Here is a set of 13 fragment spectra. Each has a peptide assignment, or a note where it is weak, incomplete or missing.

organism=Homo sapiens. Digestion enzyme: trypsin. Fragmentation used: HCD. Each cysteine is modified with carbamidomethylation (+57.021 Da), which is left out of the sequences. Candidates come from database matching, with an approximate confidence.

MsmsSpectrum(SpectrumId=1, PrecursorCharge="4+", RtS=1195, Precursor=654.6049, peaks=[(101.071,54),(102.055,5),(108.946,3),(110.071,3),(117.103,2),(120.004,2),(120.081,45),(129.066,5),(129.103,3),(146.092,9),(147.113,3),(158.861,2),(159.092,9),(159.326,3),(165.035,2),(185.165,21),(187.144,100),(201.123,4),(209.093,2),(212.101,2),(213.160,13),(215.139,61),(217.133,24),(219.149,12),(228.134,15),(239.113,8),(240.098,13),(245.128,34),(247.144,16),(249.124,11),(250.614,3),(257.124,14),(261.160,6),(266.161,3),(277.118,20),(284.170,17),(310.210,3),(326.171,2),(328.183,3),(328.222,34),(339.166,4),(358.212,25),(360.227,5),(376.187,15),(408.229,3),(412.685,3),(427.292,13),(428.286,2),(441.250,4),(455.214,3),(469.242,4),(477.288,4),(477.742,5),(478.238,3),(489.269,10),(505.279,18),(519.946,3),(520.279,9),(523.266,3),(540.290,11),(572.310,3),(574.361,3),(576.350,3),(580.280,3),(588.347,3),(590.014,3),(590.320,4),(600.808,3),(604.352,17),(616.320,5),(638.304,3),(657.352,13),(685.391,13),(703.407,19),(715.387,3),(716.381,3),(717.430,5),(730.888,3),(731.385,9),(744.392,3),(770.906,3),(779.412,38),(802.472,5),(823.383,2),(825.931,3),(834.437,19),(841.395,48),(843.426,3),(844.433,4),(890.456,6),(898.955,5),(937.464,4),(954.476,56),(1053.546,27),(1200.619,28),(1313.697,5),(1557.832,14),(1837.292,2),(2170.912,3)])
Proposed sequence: TLLVFEVQQPFLFVLWDQQHK (99%)
Peak assignments: 101.071 (imm(Q)) | 102.055 (imm(E)) | 110.071 (imm(H)) | 120.081 (imm(F)) | 129.103 (y1-H2O) | 147.113 (y1) | 159.092 (imm(W)) | 185.165 (internal LV-CO) | 187.144 (a2) | 213.160 (internal LV) | 215.139 (b2) | 217.133 (internal PF-CO) | 219.149 (internal VF-CO) | 228.134 (internal VQ) | 245.128 (internal PF) | 247.144 (internal VF) | 249.124 (internal FE-CO) | 257.124 (internal QQ) | 261.160 (internal FL) | 266.161 (y2-H2O) | 277.118 (internal FE) | 284.170 (y2) | 310.210 (b3-H2O) | 328.222 (b3) | 358.212 (internal PFL) | 360.227 (internal LVF) | 376.187 (internal VFE) | 408.229 (internal FLF) | 412.685 (y6-NH3++) | 427.292 (b4) | 477.742 (y7++) | 489.269 (internal LVFE) | 505.279 (internal PFLF) | 519.946 (y12+++) | 523.266 (y4-NH3) | 540.290 (y4) | 574.361 (b5) | 600.808 (y9++) | 604.352 (internal PFLFV) | 657.352 (y10++) | 685.391 (b6-H2O) | 703.407 (b6) | 717.430 (internal PFLFVL) | 730.888 (y11++) | 770.906 (y12-NH3++) | 779.412 (y12++) | 802.472 (b7) | 823.383 (y6-H2O) | 834.437 (y13-H2O++) | 841.395 (y6) | 898.955 (y14-NH3++) | 954.476 (y7) | 1053.546 (y8) | 1200.619 (y9) | 1313.697 (y10) | 1557.832 (y12)

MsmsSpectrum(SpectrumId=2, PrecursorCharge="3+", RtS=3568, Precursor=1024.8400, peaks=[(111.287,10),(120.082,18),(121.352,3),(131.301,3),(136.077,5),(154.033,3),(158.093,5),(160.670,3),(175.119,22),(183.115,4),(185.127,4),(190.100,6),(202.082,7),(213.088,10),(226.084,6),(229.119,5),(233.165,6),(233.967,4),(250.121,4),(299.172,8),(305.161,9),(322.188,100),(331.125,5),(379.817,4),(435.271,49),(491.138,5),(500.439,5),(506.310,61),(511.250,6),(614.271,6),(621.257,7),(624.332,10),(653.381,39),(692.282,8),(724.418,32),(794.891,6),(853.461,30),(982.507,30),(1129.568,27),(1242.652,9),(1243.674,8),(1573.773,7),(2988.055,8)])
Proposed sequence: LDNYDAPDIANIAISN[Deamidated]ELFEEAFAIFR (75%); or LDNYDAPDIANIAISNELFEEAFAIFR with an M+1 precursor (15%); or LDNYDAPDIAN[Deamidated]IAISNELFEEAFAIFR (10%)
Peak assignments (top candidate): 120.082 (imm(F)) | 136.077 (imm(Y)) | 158.093 (y1-NH3) | 175.119 (y1) | 185.127 (internal IA) | 213.088 (internal PD) | 229.119 (b2) | 299.172 (internal IAN) | 305.161 (y2-NH3) | 322.188 (y2) | 435.271 (y3) | 506.310 (y4) | 511.250 (internal PDIAN) | 621.257 (b5) | 624.332 (internal PDIANI) | 653.381 (y5) | 692.282 (b6) | 724.418 (y6) | 853.461 (y7) | 982.507 (y8) | 1129.568 (y9) | 1242.652 (y10) | 1573.773 (y13)

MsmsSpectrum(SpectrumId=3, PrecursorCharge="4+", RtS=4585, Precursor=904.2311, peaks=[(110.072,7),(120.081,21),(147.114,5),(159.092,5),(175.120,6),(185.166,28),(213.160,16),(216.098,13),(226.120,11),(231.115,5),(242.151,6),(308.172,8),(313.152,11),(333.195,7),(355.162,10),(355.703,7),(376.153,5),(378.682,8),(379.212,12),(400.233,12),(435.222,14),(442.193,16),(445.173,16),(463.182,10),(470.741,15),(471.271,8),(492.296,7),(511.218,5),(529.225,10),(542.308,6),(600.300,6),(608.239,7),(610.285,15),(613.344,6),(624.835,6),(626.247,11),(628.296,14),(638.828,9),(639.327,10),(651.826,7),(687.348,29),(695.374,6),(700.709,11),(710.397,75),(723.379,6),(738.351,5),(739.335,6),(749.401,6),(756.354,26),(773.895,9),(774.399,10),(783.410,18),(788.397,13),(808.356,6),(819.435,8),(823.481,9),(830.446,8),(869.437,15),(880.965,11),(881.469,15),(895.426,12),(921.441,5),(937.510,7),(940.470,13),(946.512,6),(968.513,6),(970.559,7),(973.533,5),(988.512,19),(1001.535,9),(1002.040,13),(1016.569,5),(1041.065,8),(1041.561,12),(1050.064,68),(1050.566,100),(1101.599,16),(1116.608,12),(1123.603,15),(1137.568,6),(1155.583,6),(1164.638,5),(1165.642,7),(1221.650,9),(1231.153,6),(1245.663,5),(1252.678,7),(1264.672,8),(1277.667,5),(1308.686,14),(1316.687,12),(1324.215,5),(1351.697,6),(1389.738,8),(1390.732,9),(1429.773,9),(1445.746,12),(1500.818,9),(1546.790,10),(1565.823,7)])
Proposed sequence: VIPSQESVQLASQFPGAITLTHSGGHFIPAAAPQR with an M+1 precursor (90%)
Peak assignments: 110.072 (imm(H)) | 120.081 (imm(F)) | 175.120 (y1) | 185.166 (a2) | 213.160 (b2) | 226.120 (internal PGA) | 242.151 (internal GAI) | 313.152 (internal PSQ) | 355.703 (y7++) | 400.233 (y3) | 442.193 (internal PSQE) | 471.271 (y4) | 529.225 (internal PSQES) | 542.308 (y5) | 613.344 (y6) | 628.296 (internal PSQESV) | 710.397 (y7) | 723.379 (y14++) | 749.401 (y22+++) | 773.895 (y15++) | 774.399 (y15++ iso1) | 823.481 (y8) | 830.446 (y16++) | 880.965 (y17++) | 881.469 (y17++ iso1) | 937.510 (y18++) | 968.513 (b9) | 970.559 (y9) | 1001.535 (y20++) | 1002.040 (y20++ iso1) | 1041.065 (y21-H2O++) | 1041.561 (y21-NH3++) | 1050.064 (y21++) | 1050.566 (y21++ iso1) | 1123.603 (y22++) | 1164.638 (y11) | 1165.642 (y11 iso1) | 1221.650 (y12) | 1231.153 (y24++) | 1308.686 (y13) | 1445.746 (y14) | 1546.790 (y15)

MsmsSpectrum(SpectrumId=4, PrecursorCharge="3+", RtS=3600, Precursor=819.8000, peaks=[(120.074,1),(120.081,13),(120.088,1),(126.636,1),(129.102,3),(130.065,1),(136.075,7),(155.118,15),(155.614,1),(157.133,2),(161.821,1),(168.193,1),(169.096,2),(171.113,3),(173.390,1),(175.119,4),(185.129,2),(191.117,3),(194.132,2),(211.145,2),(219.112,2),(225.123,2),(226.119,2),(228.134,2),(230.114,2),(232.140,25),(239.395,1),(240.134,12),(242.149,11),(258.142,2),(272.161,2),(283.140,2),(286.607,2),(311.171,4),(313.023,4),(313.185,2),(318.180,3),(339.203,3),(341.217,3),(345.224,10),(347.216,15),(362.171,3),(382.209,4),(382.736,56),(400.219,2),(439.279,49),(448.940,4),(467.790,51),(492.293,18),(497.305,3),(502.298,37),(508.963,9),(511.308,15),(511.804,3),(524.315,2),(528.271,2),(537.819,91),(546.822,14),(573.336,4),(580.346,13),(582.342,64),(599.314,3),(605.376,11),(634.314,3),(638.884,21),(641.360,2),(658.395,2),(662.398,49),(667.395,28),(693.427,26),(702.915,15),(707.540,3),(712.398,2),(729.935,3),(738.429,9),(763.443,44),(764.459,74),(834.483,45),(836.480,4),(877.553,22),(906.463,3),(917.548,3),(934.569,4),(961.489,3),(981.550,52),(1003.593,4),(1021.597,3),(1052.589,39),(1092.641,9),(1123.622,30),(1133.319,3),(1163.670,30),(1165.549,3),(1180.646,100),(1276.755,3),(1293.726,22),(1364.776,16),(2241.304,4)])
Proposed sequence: [Acetyl]-LSVPAALALGSAALGAAFATGLFLGR (99%)
Peak assignments: 120.081 (imm(F)) | 175.119 (y1) | 225.123 (b2-H2O) | 230.114 (internal SAA) | 232.140 (y2) | 240.134 (internal PAA) | 242.149 (internal ALG) | 258.142 (internal LGS) | 272.161 (internal TGL) | 313.185 (internal AALG) | 318.180 (internal GLF) | 339.203 (internal VPAA) | 345.224 (y3) | 492.293 (y4) | 605.376 (y5) | 662.398 (y6) | 763.443 (y7) | 834.483 (y8) | 917.548 (b10-H2O) | 981.550 (y9) | 1052.589 (y10) | 1123.622 (y11) | 1180.646 (y12) | 1293.726 (y13) | 1364.776 (y14)

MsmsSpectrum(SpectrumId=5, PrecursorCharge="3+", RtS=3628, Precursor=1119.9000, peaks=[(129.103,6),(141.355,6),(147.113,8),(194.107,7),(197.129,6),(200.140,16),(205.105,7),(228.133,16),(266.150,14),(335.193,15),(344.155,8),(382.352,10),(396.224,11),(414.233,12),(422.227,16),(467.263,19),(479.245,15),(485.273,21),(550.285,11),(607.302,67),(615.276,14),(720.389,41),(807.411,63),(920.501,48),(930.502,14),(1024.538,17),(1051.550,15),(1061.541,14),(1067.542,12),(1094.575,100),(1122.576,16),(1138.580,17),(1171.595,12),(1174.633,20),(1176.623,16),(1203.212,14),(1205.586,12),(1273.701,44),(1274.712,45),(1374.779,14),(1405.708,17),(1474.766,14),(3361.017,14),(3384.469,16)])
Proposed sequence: [Carbamyl]-ALASAAPSQSIFFSPVSISMSLAMLSLGAGSSTK (90%)
Peak assignments: 129.103 (y1-H2O) | 147.113 (y1) | 200.140 (a2) | 228.133 (b2) | 335.193 (y3) | 422.227 (y4) | 479.245 (y5) | 550.285 (y6) | 607.302 (y7) | 720.389 (y8) | 807.411 (y9) | 920.501 (y10) | 1051.550 (y11) | 1122.576 (y12)

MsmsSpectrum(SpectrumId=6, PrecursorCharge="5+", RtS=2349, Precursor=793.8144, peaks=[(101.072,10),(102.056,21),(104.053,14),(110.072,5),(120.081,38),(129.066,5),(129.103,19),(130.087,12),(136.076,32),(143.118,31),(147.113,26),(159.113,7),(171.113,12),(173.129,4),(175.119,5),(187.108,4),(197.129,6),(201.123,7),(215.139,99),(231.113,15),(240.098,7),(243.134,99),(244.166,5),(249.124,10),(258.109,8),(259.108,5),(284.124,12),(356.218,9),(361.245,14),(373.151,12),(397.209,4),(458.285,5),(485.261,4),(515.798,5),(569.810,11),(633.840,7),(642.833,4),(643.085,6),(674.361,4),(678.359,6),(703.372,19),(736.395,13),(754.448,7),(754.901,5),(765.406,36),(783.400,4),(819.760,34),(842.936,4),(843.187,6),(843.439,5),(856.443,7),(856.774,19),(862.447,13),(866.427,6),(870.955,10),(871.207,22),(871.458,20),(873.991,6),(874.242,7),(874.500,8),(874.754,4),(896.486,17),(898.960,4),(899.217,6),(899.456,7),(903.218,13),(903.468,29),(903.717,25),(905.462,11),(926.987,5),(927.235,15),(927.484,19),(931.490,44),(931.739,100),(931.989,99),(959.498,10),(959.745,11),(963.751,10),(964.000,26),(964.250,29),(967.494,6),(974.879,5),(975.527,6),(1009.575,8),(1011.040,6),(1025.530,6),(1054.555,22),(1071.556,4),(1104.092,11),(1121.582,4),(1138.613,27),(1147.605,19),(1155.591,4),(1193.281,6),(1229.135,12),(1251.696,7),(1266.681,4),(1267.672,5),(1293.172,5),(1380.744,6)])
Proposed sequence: LELELRPTGEIEQYSVSATYELQREDRALVDTLK (99%)
Peak assignments: 101.072 (imm(Q)) | 102.056 (imm(E)) | 129.103 (y1-H2O) | 130.087 (y1-NH3) | 136.076 (imm(Y)) | 147.113 (y1) | 159.113 (internal SV-CO) | 187.108 (internal SV) | 215.139 (a2) | 240.098 (internal EQ-H2O) | 243.134 (b2) | 258.109 (internal EQ) | 356.218 (b3) | 361.245 (y3) | 458.285 (y8++) | 485.261 (b4) | 515.798 (y9++) | 569.810 (b10++) | 674.361 (y17+++) | 703.372 (y18+++) | 736.395 (y19+++) | 754.448 (b6) | 754.901 (b13++) | 765.406 (y20+++) | 819.760 (y21+++) | 862.447 (y22+++) | 905.462 (y23+++) | 964.000 (b17-H2O++) | 975.527 (y16++) | 1009.575 (b9) | 1011.040 (y17++) | 1054.555 (y18++) | 1104.092 (y19++) | 1121.582 (b10-NH3) | 1138.613 (b10) | 1147.605 (y20++) | 1229.135 (y21++) | 1251.696 (b11) | 1293.172 (y22++) | 1380.744 (b12)

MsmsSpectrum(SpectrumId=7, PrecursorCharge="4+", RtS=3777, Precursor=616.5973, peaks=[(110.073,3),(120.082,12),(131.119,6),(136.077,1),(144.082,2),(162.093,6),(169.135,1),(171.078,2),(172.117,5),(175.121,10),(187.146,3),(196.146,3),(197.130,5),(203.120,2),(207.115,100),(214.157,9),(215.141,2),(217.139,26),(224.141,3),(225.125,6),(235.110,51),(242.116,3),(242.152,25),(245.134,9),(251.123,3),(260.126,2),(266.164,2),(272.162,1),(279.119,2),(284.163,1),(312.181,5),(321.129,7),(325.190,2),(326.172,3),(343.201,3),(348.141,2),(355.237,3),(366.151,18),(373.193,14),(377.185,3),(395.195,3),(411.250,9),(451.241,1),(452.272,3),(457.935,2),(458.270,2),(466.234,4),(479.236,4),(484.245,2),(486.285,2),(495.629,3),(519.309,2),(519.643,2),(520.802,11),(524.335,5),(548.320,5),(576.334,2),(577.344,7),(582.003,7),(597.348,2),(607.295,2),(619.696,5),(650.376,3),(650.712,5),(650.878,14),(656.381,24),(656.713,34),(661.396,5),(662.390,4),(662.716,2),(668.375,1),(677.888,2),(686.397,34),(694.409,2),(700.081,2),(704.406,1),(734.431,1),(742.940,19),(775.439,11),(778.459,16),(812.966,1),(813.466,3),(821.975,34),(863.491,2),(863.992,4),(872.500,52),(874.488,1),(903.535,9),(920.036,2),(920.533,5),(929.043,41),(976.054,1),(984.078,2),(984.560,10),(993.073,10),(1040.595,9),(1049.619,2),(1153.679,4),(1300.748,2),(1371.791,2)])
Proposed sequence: SFMLQLTSAIAFLHKNHIVHR (99%)
Peak assignments: 110.073 (imm(H)) | 120.082 (imm(F)) | 175.121 (y1) | 187.146 (internal LT-CO) | 197.130 (internal LT-H2O) | 207.115 (a2) | 214.157 (internal LQ-CO) | 215.141 (internal LT) | 217.139 (internal ML-CO) | 235.110 (b2) | 242.116 (internal TSA-H2O) | 242.152 (internal LQ) | 245.134 (internal ML) | 251.123 (internal FM-CO) | 260.126 (internal TSA) | 266.164 (internal HK) | 272.162 (internal SAI) | 279.119 (internal FM) | 312.181 (y2) | 325.190 (internal QLT-H2O) | 343.201 (internal QLT) | 348.141 (b3-H2O) | 355.237 (internal LQL) | 366.151 (b3) | 373.193 (internal MLQ) | 411.250 (y3) | 451.241 (a4) | 452.272 (y7++) | 457.935 (y11+++) | 458.270 (y11+++ iso1) | 479.236 (b4) | 495.629 (y12+++) | 519.309 (y13+++) | 519.643 (y13+++ iso1) | 520.802 (y8++) | 524.335 (y4) | 548.320 (y14+++) | 577.344 (y9++) | 582.003 (y15+++) | 607.295 (b5) | 619.696 (y16+++) | 650.878 (y10++) | 661.396 (y5) | 662.390 (y17+++) | 677.888 (y11-NH3++) | 686.397 (y11++) | 700.081 (y18+++) | 734.431 (y12-NH3++) | 742.940 (y12++) | 775.439 (y6) | 778.459 (y13++) | 812.966 (y14-H2O++) | 813.466 (y14-NH3++) | 821.975 (y14++) | 863.491 (y15-H2O++) | 863.992 (y15-NH3++) | 872.500 (y15++) | 903.535 (y7) | 920.036 (y16-H2O++) | 920.533 (y16-NH3++) | 929.043 (y16++) | 984.560 (y17-NH3++) | 993.073 (y17++) | 1040.595 (y8) | 1049.619 (y18++) | 1153.679 (y9) | 1300.748 (y10) | 1371.791 (y11)

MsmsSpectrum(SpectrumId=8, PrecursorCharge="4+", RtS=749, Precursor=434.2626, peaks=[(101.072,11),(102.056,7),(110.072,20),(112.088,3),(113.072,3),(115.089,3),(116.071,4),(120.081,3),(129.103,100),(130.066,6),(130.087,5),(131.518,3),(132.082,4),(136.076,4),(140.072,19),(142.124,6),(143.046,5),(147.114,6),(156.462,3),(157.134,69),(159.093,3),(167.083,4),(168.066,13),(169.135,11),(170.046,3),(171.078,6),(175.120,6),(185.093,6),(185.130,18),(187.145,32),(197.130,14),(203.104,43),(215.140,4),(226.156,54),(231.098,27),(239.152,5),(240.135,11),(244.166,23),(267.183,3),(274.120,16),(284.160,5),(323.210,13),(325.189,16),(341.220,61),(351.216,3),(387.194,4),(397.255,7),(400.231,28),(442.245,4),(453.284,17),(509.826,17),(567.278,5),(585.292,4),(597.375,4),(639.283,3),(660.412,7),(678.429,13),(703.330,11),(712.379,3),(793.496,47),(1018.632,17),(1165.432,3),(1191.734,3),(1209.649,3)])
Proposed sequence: ALTESTLPKPVQKPPK (99%)
Peak assignments: 101.072 (imm(Q)) | 102.056 (imm(E)) | 129.103 (y1-H2O) | 130.087 (y1-NH3) | 147.114 (y1) | 157.134 (a2) | 185.130 (b2) | 226.156 (y2-H2O) | 244.166 (y2) | 323.210 (y3-H2O) | 325.189 (internal PVQ) | 341.220 (y3) | 397.255 (y7++) | 453.284 (internal KPVQ) | 509.826 (y9++) | 585.292 (b6-H2O) | 597.375 (y5) | 660.412 (y12++) | 678.429 (internal PKPVQK) | 793.496 (y7)

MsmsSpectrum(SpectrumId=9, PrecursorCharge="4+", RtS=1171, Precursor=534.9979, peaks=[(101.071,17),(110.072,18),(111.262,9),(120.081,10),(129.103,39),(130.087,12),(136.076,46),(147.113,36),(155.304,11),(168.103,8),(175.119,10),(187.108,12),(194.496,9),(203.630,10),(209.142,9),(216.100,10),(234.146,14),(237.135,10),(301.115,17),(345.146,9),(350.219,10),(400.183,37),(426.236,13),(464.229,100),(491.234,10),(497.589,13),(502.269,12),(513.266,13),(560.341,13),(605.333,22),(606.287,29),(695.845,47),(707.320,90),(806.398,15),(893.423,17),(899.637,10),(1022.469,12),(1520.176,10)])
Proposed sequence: VDNALQSGNSQESVTEQDSK with an M+1 precursor (90%)
Peak assignments: 101.071 (imm(Q)) | 129.103 (y1-H2O) | 130.087 (y1-NH3) | 147.113 (y1) | 187.108 (a2) | 234.146 (y2) | 301.115 (internal DNA) | 400.183 (b4) | 513.266 (b5) | 707.320 (y6) | 806.398 (y7) | 893.423 (y8) | 1022.469 (y9)

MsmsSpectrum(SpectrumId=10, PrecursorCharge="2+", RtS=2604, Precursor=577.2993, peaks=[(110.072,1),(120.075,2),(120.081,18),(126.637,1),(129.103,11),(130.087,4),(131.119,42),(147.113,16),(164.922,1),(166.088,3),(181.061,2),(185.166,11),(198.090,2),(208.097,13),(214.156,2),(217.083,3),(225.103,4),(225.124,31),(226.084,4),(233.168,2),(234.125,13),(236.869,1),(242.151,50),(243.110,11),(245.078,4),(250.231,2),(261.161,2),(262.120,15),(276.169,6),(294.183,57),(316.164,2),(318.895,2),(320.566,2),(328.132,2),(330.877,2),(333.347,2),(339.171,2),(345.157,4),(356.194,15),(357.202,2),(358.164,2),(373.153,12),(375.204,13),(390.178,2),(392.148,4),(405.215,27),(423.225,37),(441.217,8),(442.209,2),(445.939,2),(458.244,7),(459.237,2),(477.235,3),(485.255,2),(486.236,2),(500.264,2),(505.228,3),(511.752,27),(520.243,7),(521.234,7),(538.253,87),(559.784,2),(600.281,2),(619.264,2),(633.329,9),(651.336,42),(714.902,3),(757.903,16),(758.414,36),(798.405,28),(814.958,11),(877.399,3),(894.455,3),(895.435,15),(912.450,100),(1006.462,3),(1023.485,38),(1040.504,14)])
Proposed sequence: IQNFLN[Deamidated]EFK (99%)
Peak assignments: 120.081 (imm(F)) | 129.103 (y1-H2O) | 130.087 (y1-NH3) | 147.113 (y1) | 214.156 (a2) | 217.083 (internal N[Deamidated]E-CO) | 225.124 (b2-NH3) | 233.168 (internal FL-CO) | 234.125 (internal NF-CO) | 242.151 (b2) | 243.110 (internal QN) | 245.078 (internal N[Deamidated]E) | 261.161 (internal FL) | 262.120 (internal NF) | 276.169 (y2-H2O) | 294.183 (y2) | 339.171 (b3-NH3) | 356.194 (b3) | 358.164 (internal LN[Deamidated]E) | 375.204 (internal NFL) | 390.178 (internal QNF) | 392.148 (internal N[Deamidated]EF) | 405.215 (y3-H2O) | 423.225 (y3) | 485.255 (b4-H2O) | 486.236 (b4-NH3) | 505.228 (internal FLN[Deamidated]E) | 511.752 (y8-H2O++) | 520.243 (y4-H2O) | 538.253 (y4) | 633.329 (y5-H2O) | 651.336 (y5) | 798.405 (y6) | 912.450 (y7) | 1023.485 (y8-NH3) | 1040.504 (y8)

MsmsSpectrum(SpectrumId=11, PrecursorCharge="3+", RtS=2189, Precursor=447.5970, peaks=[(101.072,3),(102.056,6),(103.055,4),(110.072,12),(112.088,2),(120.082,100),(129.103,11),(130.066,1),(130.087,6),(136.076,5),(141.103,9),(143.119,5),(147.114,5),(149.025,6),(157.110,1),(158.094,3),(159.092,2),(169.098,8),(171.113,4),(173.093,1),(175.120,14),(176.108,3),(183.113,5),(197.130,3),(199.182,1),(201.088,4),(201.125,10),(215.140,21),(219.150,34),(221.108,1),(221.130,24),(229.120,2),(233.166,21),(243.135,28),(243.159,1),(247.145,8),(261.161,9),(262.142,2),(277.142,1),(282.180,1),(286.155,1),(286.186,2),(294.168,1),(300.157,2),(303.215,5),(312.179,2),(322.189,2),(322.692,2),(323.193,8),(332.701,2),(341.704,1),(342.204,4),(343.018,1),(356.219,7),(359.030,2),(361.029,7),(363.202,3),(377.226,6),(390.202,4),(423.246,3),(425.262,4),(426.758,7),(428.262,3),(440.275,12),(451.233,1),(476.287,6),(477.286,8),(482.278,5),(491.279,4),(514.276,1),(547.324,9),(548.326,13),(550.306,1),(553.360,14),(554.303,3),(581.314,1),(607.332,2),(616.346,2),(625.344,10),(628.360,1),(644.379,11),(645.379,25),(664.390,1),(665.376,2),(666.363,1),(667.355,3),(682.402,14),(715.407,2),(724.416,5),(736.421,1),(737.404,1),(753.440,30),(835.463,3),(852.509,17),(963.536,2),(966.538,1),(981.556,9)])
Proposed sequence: VFLEVAELHRK (99%)
Peak assignments: 102.056 (imm(E)) | 110.072 (imm(H)) | 112.088 (imm(R-NH3)) | 120.082 (imm(F)) | 129.103 (y1-H2O) | 130.087 (y1-NH3) | 143.119 (internal VA-CO) | 147.114 (y1) | 171.113 (internal VA) | 173.093 (internal AE-CO) | 201.088 (internal AE) | 201.125 (internal EV-CO) | 215.140 (internal LE-CO) | 219.150 (a2) | 229.120 (internal EV) | 233.166 (internal FL-CO) | 243.135 (internal LE) | 247.145 (b2) | 261.161 (internal FL) | 286.186 (y2-NH3) | 294.168 (internal HR) | 300.157 (internal EVA) | 303.215 (y2) | 332.701 (y5-H2O++) | 341.704 (y5++) | 342.204 (internal LEV) | 377.226 (y6++) | 390.202 (internal FLE) | 423.246 (y3-NH3) | 426.758 (y7++) | 440.275 (y3) | 451.233 (internal AELH) | 482.278 (y8-H2O++) | 491.279 (y8++) | 553.360 (y4) | 664.390 (y5-H2O) | 665.376 (y5-NH3) | 682.402 (y5) | 753.440 (y6) | 852.509 (y7) | 963.536 (y8-H2O) | 981.556 (y8)

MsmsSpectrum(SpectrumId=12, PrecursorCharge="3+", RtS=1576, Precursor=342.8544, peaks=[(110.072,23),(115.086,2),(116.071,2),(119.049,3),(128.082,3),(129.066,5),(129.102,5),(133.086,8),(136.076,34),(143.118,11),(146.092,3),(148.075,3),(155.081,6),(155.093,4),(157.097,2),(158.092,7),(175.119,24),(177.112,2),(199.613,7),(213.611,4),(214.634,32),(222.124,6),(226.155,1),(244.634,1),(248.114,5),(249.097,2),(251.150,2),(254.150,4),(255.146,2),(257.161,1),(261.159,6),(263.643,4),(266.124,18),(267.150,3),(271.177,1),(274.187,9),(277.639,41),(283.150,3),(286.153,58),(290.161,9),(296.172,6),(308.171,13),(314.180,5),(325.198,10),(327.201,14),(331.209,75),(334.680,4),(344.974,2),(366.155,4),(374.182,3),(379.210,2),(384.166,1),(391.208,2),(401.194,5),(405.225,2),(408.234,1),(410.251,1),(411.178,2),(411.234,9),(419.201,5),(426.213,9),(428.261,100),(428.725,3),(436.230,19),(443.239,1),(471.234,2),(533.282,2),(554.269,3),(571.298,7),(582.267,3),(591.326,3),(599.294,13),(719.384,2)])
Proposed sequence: GIHQYPGVR (99%)
Peak assignments: 110.072 (imm(H)) | 129.102 (internal GV-CO) | 136.076 (imm(Y)) | 143.118 (a2) | 155.081 (internal PG) | 157.097 (internal GV) | 158.092 (y1-NH3) | 175.119 (y1) | 214.634 (y4++) | 251.150 (internal IH) | 254.150 (internal PGV) | 257.161 (y2-NH3) | 266.124 (internal HQ) | 274.187 (y2) | 286.153 (y7+++) | 290.161 (b3-H2O) | 308.171 (b3) | 314.180 (y3-NH3) | 331.209 (y3) | 379.210 (internal IHQ) | 408.234 (a4) | 410.251 (y4-H2O) | 411.234 (y4-NH3) | 419.201 (b4-NH3) | 428.261 (y4) | 428.725 (y7++) | 436.230 (b4) | 571.298 (a5) | 582.267 (b5-NH3) | 591.326 (y5) | 599.294 (b5) | 719.384 (y6)

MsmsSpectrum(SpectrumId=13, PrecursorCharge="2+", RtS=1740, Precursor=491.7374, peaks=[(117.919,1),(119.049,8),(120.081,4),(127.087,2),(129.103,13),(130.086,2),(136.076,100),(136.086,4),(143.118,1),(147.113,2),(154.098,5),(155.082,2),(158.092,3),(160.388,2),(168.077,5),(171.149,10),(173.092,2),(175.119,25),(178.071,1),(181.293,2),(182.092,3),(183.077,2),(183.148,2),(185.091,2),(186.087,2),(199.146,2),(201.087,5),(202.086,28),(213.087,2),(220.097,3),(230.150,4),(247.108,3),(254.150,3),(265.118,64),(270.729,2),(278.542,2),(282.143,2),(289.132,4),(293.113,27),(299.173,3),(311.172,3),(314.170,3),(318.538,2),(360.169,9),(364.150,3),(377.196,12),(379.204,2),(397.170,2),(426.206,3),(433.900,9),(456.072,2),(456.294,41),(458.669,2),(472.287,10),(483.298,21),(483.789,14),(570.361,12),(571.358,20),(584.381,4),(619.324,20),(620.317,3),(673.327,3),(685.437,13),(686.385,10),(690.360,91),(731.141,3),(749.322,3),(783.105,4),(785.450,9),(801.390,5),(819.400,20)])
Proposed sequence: YEAELAMR (98%)
Peak assignments: 136.076 (imm(Y)) | 158.092 (y1-NH3) | 173.092 (internal EA-CO) | 175.119 (y1) | 183.077 (internal EA-H2O) | 201.087 (internal EA) | 265.118 (a2) | 289.132 (y2-NH3) | 293.113 (b2) | 314.170 (internal AEL) | 360.169 (y3-NH3) | 364.150 (b3) | 377.196 (y3) | 619.324 (y5) | 673.327 (y6-NH3) | 690.360 (y6) | 801.390 (y7-H2O) | 819.400 (y7)